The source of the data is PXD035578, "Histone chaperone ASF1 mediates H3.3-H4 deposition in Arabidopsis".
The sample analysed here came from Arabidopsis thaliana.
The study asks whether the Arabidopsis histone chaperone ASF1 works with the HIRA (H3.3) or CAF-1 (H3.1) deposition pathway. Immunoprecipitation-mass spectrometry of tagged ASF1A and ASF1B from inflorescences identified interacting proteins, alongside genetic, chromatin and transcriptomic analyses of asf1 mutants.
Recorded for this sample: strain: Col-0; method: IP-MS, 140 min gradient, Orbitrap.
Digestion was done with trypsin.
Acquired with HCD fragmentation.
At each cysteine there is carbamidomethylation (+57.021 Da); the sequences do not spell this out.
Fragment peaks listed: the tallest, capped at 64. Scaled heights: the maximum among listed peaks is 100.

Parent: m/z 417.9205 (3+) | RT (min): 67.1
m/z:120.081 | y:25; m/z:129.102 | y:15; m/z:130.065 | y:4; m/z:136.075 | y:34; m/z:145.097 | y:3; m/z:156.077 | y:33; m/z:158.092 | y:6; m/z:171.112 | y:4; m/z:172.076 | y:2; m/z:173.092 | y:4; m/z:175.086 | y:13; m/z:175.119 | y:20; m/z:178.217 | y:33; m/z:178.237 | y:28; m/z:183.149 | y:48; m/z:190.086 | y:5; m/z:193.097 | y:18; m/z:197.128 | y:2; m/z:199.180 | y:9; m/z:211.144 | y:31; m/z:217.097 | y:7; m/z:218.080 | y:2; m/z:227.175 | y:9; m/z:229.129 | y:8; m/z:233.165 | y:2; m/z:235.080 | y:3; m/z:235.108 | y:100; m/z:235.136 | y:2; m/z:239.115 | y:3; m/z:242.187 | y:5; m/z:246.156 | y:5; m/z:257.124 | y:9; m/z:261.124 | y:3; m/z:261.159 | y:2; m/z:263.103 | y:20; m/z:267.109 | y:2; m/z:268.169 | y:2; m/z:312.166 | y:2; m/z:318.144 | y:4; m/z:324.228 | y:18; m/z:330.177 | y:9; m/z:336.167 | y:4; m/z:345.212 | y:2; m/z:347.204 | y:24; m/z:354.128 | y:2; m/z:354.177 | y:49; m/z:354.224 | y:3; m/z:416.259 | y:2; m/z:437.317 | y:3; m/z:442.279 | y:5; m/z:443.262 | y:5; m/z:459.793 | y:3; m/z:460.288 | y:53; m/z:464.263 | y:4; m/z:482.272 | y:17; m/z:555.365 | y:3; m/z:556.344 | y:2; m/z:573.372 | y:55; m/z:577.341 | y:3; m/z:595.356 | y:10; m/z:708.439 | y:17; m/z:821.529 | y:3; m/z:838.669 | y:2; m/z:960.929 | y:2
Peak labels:
- imm. Y, 136.075
- y1, 156.077
- b2, 171.112
- y2-H2O, 239.115
- y2, 257.124
- int. GYP, 318.144
- int. PII, 324.228
- y3-H2O, 336.167
- y3, 354.177
- y8^2, 459.793
- y4-H2O, 464.263
- y4, 482.272
- y5-H2O, 577.341
- y5, 595.356
- y6, 708.439
- y7, 821.529
Potential peptides:
- IGYPIIIKPTH: confident
PTMs: none; Elemental formula: C61H98N14O14; Theoretical neutral mass: 1250.7387 Da; Precursor error: +0.8 ppm; Intensity explained: 26%; Bonds covered: 9 of 10; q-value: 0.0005; Observed mass: 1250.740 Da